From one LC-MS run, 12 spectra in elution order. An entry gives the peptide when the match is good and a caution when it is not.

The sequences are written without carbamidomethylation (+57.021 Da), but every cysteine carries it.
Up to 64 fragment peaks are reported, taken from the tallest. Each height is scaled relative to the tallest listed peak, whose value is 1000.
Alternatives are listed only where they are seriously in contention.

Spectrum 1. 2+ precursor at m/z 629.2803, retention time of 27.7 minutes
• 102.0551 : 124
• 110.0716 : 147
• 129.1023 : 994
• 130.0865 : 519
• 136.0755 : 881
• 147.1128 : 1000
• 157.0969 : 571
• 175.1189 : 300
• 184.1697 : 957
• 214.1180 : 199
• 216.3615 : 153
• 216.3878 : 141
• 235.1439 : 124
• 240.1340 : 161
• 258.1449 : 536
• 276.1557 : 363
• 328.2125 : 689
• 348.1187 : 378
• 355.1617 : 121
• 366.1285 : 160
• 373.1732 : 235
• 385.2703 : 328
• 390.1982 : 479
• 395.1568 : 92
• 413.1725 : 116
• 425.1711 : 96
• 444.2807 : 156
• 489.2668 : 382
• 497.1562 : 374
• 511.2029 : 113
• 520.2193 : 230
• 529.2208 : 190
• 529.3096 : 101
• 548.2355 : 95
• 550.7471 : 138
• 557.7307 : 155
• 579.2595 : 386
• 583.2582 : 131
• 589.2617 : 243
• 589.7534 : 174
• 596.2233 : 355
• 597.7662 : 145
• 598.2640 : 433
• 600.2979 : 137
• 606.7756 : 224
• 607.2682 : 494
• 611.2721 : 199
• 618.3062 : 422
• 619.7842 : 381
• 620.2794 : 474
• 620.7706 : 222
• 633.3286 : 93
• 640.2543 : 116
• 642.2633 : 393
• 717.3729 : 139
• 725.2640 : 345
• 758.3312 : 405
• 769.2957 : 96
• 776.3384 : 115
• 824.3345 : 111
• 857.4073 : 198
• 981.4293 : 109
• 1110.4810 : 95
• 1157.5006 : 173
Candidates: {"VGGTSDVEVNEK + an aluminium ion in place of three protons (+23.958 Da) (site open)": "90%"}
Interpreted peaks: y1 147.1128 | a2 129.1023 | b2 157.0969 | y2-H2O 258.1449 | y1-NH3 130.0865 | y3 390.1982 | parent-H2O++ 620.2794 | y5 618.3062 | y4 489.2668 | y2 276.1557 | y3-NH3 373.1732 | parent-NH3++ 620.7706 | b3 214.1180 | y6 717.3729 | y5-H2O 600.2979 | immonium E 102.0551 | b7 640.2543 | b8 769.2957

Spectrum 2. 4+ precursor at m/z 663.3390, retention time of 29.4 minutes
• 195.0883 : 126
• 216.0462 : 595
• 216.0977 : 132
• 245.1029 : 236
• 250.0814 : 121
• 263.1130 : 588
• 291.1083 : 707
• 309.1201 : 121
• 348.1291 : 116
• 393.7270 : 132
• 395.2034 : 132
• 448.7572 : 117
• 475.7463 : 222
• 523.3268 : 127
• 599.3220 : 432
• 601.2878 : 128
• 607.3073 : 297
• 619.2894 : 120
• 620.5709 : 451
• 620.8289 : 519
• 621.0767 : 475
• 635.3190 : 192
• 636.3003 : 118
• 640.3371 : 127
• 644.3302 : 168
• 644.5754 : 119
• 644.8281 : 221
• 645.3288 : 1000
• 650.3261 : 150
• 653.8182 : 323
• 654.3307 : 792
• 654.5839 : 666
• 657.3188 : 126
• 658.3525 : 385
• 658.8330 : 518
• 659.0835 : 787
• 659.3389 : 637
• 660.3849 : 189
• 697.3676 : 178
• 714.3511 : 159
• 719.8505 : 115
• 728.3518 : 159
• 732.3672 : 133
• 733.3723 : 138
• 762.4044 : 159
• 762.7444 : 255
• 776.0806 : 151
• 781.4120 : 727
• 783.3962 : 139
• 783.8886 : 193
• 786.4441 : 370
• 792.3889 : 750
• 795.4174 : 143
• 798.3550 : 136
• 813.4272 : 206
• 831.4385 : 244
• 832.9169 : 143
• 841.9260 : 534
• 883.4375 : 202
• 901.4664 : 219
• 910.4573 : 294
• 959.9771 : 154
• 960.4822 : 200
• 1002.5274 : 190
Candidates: {"(+42.01)-EHGPVGLVHVGAHTNTTDKPREEK": "50%"}
Interpreted peaks: parent-NH3++++ 659.0835 | y14++ 792.3889 | y22+++ 781.4120 | b2-H2O 291.1083 | parent-NH3++++ isotope 659.3389 | y15++ 841.9260 | parent-H2O++++ 658.8330 | y23++++ 620.5709 | y5 658.3525 | y6 786.4441 | y16+++ 607.3073 | y16++ 910.4573 | y21+++ isotope 762.7444 | b8 831.4385 | b9-H2O++ 475.7463 | y7 901.4664 | b8-H2O 813.4272 | y17++ isotope 960.4822 | y14-NH3++ 783.8886 | y8 1002.5274 | y12++ 728.3518 | y21+++ 762.4044 | b7-H2O 714.3511 | y17++ 959.9771 | y15-H2O++ 832.9169 | y14-H2O++ 783.3962 | b7 732.3672 | y6++ 393.7270 | int. TN 216.0977 | y17+++ 640.3371 | int. HG 195.0883 | b2 309.1201 | b6 619.2894 | b3-H2O 348.1291 | y12-NH3++ 719.8505

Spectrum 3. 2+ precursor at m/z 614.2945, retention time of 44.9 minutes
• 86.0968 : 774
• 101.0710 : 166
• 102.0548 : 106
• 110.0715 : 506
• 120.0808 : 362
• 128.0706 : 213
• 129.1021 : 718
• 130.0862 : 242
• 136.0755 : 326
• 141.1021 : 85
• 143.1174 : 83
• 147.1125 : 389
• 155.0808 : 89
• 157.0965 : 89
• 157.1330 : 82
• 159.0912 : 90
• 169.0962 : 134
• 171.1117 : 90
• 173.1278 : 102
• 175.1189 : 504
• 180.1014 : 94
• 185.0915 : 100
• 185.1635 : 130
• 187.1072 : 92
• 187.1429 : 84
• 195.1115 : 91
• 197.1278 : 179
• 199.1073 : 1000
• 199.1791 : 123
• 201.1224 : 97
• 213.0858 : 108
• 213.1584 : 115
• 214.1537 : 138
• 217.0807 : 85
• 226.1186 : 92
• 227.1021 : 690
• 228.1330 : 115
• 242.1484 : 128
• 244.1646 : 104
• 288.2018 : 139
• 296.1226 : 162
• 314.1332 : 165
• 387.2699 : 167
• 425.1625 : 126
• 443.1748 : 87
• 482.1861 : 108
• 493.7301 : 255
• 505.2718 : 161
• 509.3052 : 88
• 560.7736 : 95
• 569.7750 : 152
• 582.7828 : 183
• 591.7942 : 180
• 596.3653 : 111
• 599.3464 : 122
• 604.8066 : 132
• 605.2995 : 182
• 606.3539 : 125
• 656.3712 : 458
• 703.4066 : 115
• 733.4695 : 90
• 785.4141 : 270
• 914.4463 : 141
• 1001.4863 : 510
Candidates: {"(+26.02)-AESEEGPDVLR": "85%"}
Interpreted peaks: a2 199.1073 | immonium L/I 86.0968 | b2 227.1021 | y9 1001.4863 | y1 175.1189 | y6 656.3712 | y7 785.4141 | y3 387.2699 | b3 314.1332 | b3-H2O 296.1226 | y8 914.4463 | y2 288.2018 | int. VL-CO 185.1635 | b4-H2O 425.1625 | y5 599.3464 | int. VL 213.1584 | int. PD 213.0858 | immonium E 102.0548 | int. PD-CO 185.0915 | int. GP 155.0808 | b4 443.1748 | int. ES 217.0807

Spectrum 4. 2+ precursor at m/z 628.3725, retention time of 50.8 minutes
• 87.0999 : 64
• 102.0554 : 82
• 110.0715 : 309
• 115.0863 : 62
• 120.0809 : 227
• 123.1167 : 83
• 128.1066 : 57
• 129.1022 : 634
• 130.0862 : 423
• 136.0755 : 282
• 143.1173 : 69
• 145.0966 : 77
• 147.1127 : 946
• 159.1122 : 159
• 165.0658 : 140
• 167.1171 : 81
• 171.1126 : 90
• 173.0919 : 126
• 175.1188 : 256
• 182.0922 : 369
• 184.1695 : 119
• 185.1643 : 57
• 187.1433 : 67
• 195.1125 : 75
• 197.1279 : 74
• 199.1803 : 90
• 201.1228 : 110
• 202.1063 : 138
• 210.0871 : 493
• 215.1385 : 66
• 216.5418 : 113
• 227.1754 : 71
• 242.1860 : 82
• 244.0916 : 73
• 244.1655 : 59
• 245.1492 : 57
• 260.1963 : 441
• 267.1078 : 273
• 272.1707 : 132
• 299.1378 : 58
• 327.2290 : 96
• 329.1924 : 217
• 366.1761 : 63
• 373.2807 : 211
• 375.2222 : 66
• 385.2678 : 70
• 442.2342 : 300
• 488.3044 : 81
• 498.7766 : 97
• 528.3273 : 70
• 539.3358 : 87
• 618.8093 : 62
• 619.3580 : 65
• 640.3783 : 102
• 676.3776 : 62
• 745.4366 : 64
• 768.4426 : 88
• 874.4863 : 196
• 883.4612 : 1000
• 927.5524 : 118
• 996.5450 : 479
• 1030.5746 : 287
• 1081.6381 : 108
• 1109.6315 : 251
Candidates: {"ATRPLTQDLLK": "99%"}
Interpreted peaks: b8 883.4612 | y1 147.1127 | y1-H2O 129.1022 | b9 996.5450 | y2 260.1963 | y1-NH3 130.0862 | b8++ 442.2342 | b10 1109.6315 | b3 329.1924 | y3 373.2807 | b2 173.0919 | y8 927.5524 | a10 1081.6381 | b6 640.3783 | b9++ 498.7766 | int. LL-CO 199.1803 | b7 768.4426 | y2-H2O 242.1860 | y4 488.3044 | a2 145.0966 | int. LT-H2O 197.1279 | int. QD 244.0916 | int. LL 227.1754 | int. LT-CO 187.1433 | int. LT 215.1385

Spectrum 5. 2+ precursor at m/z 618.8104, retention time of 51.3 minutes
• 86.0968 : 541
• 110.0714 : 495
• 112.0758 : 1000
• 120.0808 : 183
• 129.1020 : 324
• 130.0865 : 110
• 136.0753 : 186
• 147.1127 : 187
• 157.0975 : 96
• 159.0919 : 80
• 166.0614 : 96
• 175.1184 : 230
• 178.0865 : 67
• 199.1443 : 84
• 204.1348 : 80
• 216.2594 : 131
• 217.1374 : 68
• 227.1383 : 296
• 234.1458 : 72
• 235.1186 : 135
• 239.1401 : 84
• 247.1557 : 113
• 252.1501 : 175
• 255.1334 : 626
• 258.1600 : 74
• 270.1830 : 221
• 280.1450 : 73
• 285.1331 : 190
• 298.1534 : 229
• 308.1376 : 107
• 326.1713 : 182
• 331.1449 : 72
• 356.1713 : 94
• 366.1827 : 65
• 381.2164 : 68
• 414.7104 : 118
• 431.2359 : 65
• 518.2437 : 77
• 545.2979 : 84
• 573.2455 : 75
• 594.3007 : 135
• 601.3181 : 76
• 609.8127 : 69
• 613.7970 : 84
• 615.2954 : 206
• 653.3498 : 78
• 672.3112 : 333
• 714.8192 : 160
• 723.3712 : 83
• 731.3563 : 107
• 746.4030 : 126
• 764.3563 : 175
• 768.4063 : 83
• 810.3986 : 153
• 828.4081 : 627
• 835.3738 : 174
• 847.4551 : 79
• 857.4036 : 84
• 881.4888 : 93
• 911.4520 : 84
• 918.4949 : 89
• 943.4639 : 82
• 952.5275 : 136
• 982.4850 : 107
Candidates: {"(+26.02)-IDATSASM(+15.99)LASK": "85%"}
Interpreted peaks: b2 255.1334 | immonium L/I 86.0968 | b7 672.3112 | y1-H2O 129.1020 | a2 227.1383 | y1 147.1127 | b3 326.1713 | y8 810.3986 | y8-CH4SO 746.4030 | y1-NH3 130.0865 | y10 982.4850 | y9 911.4520 | y7 723.3712 | y9-CH4SO 847.4551 | y2 234.1458

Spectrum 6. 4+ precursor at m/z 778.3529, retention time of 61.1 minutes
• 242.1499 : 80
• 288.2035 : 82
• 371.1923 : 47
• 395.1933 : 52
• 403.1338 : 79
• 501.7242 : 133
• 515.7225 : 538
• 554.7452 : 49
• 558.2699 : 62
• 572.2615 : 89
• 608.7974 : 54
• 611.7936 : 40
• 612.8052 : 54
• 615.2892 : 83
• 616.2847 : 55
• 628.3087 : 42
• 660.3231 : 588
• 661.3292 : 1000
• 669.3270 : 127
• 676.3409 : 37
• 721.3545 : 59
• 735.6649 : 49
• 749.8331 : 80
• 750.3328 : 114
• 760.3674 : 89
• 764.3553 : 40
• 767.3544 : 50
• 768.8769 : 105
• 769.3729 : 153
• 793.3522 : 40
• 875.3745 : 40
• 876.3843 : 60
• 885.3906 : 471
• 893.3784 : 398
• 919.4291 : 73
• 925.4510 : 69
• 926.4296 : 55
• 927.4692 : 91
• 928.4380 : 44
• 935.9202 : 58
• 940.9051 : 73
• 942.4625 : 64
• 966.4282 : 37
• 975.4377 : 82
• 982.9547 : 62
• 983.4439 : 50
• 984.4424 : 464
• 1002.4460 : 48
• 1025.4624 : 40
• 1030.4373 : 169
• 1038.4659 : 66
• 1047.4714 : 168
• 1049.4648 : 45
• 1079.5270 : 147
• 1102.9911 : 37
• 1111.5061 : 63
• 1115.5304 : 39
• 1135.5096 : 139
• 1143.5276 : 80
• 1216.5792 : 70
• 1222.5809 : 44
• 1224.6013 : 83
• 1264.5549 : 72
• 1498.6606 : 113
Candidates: {"EGGHIVYDHLPTPSSPHESENEECVRI with a sodium ion in place of a proton (+21.982 Da); the site is not settled": "90%"}
Interpreted peaks: b9++ 515.7225 | y15++ 885.3906 | y17++ 984.4424 | b8 893.3784 | b9 1030.4373 | y9 1135.5096 | y12++ isotope 750.3328 | y12 1498.6606 | b10++ 572.2615 | b6 615.2892 | y2 288.2035 | y17-H2O++ 975.4377 | b10 1143.5276 | y12++ 749.8331 | b4 403.1338 | y7 919.4291 | y10 1264.5549 | y15-H2O++ 876.3843 | y16++ 935.9202 | b17+++ 616.2847 | a9 1002.4460 | b11-H2O 1222.5809 | b11-H2O++ 611.7936 | y13++ 793.3522 | b8-H2O 875.3745 | a10 1115.5304 | y5 676.3409

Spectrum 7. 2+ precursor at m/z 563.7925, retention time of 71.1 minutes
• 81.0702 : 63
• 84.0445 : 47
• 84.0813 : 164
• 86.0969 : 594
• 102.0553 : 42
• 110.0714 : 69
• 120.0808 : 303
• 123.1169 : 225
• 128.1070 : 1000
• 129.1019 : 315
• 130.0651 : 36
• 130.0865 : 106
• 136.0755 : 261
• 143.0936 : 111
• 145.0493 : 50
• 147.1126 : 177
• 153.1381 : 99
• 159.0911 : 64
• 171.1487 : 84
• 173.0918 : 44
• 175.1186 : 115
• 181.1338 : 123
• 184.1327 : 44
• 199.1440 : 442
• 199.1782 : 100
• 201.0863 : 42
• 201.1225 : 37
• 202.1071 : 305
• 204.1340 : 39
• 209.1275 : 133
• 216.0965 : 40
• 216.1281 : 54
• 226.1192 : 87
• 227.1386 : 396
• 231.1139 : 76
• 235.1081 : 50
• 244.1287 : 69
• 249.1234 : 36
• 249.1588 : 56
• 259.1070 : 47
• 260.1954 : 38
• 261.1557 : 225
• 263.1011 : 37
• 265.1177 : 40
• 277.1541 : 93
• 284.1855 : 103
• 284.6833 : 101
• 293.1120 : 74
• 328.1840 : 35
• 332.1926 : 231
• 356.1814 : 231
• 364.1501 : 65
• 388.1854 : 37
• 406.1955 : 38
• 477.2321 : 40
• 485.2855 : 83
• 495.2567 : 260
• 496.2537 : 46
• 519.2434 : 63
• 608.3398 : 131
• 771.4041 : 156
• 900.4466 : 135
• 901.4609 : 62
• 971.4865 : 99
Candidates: {"(+42.01)-LAEYLYANK": "85%"}
Interpreted peaks: a1 128.1070 | immonium L/I 86.0969 | a2 199.1440 | b2 227.1386 | y1-H2O 129.1019 | immonium Y 136.0755 | y4 495.2567 | y3 332.1926 | b3 356.1814 | y2 261.1557 | y1 147.1126 | immonium K-NH3 84.0813 | y6 771.4041 | y7 900.4466 | b2-H2O 209.1275 | y5 608.3398 | y1-NH3 130.0865 | y8 971.4865 | int. YL 277.1541 | int. EY 293.1120 | y2-NH3 244.1287 | int. AEY 364.1501 | b4 519.2434 | int. YL-CO 249.1588 | int. YA 235.1081 | immonium E-H2O 84.0445 | int. AE-CO 173.0918 | int. AE 201.0863 | immonium E 102.0553 | int. AEYL 477.2321 | int. EY-CO 265.1177 | int. EYL 406.1955 | int. EYL-H2O 388.1854 | a3 328.1840

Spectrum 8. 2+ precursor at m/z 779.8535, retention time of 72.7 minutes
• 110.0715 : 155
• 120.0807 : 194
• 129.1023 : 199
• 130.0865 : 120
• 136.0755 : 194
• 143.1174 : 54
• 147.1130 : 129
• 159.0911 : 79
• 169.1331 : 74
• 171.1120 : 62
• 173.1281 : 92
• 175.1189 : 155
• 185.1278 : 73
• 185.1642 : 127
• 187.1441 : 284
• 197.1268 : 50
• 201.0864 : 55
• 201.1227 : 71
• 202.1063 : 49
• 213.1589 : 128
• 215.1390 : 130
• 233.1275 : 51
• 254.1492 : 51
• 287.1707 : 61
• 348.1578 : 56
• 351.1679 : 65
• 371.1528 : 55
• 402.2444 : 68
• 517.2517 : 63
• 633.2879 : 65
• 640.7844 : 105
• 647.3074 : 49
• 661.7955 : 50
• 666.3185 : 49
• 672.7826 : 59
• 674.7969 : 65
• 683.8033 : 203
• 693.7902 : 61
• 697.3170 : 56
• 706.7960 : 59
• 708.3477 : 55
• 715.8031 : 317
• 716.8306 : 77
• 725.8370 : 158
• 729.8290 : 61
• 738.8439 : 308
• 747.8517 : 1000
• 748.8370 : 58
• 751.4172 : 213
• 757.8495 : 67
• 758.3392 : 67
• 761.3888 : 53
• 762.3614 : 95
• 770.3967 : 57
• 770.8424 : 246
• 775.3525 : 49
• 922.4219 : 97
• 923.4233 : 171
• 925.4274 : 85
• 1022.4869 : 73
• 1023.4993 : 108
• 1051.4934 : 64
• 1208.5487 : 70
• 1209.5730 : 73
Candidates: no reliable match

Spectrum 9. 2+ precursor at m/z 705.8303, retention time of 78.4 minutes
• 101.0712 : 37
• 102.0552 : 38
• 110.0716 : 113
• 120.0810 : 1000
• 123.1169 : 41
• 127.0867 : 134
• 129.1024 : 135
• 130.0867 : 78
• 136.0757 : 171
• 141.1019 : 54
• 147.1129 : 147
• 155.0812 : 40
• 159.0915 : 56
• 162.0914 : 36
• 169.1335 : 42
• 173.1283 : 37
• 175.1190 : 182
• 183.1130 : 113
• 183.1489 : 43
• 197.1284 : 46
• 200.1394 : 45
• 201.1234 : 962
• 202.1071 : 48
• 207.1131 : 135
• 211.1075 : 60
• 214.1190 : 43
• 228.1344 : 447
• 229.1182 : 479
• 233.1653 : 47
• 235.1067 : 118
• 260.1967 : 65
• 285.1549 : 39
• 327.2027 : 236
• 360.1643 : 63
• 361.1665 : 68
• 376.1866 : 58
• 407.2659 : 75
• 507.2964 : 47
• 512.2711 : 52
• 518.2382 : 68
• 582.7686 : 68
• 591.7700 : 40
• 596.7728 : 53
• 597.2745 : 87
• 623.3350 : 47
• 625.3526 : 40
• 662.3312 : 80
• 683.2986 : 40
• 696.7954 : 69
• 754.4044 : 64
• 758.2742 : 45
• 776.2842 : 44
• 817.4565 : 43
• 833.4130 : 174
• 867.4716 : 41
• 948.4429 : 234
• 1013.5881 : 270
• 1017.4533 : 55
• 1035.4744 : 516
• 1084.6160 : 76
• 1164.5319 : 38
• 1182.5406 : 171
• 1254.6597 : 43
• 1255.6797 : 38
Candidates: {"DLFSDGH(+15.99)SEFLK": "75%"}
Interpreted peaks: immonium F 120.0810 | a2 201.1234 | y9 1035.4744 | b2 229.1182 | y8 948.4429 | y7 833.4130 | y10 1182.5406 | y1 147.1129 | int. FS-CO 207.1131 | y1-H2O 129.1024 | int. FS 235.1067 | immonium H 110.0716 | y1-NH3 130.0867 | y3 407.2659 | y9++ 518.2382 | y10-H2O++ 582.7686 | y2 260.1967 | b2-H2O 211.1075 | b3 376.1866 | y5 623.3350 | y10++ 591.7700 | immonium E 102.0552 | y10-H2O 1164.5319

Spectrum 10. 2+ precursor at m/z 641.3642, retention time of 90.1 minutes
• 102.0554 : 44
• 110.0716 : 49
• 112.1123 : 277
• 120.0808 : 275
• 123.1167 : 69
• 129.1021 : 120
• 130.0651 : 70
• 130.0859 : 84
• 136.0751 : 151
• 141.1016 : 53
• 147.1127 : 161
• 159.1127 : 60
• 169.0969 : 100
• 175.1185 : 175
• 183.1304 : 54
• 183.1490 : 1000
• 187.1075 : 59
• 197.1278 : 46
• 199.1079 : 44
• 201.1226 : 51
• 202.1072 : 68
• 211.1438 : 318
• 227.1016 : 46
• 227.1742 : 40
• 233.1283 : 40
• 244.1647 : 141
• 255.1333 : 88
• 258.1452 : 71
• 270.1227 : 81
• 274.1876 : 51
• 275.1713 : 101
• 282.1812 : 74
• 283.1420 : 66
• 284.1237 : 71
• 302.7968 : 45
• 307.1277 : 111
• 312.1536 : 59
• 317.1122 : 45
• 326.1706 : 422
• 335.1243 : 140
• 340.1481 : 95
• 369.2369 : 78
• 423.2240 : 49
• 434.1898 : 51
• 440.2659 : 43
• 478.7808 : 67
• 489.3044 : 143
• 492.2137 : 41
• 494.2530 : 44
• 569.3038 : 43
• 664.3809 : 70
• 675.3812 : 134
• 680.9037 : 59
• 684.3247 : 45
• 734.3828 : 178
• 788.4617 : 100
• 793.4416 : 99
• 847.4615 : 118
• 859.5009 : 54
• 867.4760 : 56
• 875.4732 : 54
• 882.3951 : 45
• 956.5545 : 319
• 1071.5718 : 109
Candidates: {"(+26.02)-ALDPALWTIQK": "85%"}
Interpreted peaks: a2 183.1490 | b3 326.1706 | y8 956.5545 | b2 211.1438 | y1 147.1127 | y4 489.3044 | y5 675.3812 | y1-H2O 129.1021 | y9 1071.5718 | y2 275.1713 | int. PA 169.0969 | y6 788.4617 | y1-NH3 130.0859 | int. PAL 282.1812 | y2-NH3 258.1452 | int. DPA 284.1237 | y8++ 478.7808 | y7 859.5009 | int. PA-CO 141.1016 | b4 423.2240 | int. PALWT 569.3038

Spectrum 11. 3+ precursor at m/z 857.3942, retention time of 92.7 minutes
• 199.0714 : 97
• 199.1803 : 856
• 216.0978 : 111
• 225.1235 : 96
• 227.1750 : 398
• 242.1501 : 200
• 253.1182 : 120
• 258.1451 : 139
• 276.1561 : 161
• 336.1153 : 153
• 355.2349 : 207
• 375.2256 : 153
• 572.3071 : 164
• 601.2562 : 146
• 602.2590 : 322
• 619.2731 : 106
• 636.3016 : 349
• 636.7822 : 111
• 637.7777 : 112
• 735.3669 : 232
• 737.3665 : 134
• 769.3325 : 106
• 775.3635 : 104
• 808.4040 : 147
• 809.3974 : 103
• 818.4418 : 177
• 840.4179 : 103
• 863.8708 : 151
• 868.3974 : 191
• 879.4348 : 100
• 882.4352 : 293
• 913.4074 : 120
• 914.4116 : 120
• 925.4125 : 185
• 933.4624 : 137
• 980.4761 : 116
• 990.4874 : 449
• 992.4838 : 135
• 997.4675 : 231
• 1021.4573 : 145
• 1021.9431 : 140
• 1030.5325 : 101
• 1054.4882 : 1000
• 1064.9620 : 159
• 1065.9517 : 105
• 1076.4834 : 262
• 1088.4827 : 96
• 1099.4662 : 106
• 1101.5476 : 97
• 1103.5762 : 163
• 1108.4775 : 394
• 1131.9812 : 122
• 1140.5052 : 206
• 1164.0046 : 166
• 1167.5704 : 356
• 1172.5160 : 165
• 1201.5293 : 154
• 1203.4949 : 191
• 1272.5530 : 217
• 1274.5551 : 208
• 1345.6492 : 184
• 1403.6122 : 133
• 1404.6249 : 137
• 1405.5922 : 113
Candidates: {"ILQSSSEVGYDAMLGDFVNM(+15.99)VEK with a sodium ion in place of a proton (+21.982 Da); the site is not settled": "90%"}
Interpreted peaks: y9 1054.4882 | a2 199.1803 | y9-CH4SO 990.4874 | b2 227.1750 | y20++ 1108.4775 | y10 1167.5704 | y5 636.3016 | y7 882.4352 | y20-CH4SO++ 1076.4834 | y6 735.3669 | y8 997.4675 | b12 1272.5530 | b3 355.2349 | y21-CH4SO++ 1140.5052 | int. LQ 242.1501 | y7-CH4SO 818.4418 | y21-NH3++ 1164.0046 | y21++ 1172.5160 | y5-CH4SO 572.3071 | y10-CH4SO 1103.5762 | y2 276.1561 | y19++ 1064.9620 | b11 1201.5293 | y3 375.2256 | y15++ 863.8708 | y18++ 1021.4573 | y2-H2O 258.1451 | b13 isotope 1404.6249 | y8-CH4SO 933.4624 | b13 1403.6122 | y4-NH3++ 253.1182 | y16++ 913.4074 | int. QS 216.0978 | y20-H2O++ 1099.4662 | y5-NH3 619.2731

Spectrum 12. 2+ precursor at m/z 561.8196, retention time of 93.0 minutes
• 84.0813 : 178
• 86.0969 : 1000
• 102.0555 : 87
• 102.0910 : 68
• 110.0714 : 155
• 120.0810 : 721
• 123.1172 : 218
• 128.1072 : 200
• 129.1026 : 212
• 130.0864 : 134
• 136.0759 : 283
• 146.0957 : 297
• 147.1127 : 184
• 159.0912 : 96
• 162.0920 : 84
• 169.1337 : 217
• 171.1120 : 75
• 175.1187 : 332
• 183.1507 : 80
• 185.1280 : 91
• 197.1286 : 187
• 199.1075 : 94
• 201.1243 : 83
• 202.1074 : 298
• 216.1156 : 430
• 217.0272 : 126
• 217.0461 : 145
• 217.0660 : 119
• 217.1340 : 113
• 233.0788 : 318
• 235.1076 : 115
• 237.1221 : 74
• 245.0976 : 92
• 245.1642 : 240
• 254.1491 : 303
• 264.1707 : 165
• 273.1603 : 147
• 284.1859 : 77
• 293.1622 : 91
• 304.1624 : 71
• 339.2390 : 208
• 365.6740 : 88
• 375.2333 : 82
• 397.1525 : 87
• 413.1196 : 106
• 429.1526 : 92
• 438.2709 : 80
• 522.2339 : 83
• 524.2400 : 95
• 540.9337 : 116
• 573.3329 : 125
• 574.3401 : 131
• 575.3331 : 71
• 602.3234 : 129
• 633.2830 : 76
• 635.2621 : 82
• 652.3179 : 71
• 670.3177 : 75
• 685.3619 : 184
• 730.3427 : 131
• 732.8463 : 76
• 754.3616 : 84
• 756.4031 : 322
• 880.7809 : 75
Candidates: {"(+26.02)-LGGIAYFLSR": "85%"}
Interpreted peaks: immonium L/I 86.0969 | immonium F 120.0810 | y1 175.1187 | y6 756.4031 | b3 254.1491 | immonium Y 136.0759 | a2 169.1337 | b2 197.1286 | y5 685.3619 | y3 375.2333 | b5 438.2709

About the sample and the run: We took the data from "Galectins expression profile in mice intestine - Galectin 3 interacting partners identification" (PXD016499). The sample is from Mus musculus. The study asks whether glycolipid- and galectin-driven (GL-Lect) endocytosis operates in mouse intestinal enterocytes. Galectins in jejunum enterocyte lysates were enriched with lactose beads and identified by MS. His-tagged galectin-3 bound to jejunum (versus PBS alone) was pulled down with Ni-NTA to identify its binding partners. Sample details: strain: C57BL/6; material: jejunum enterocytes. Cleaved with trypsin. Fragmentation method: HCD.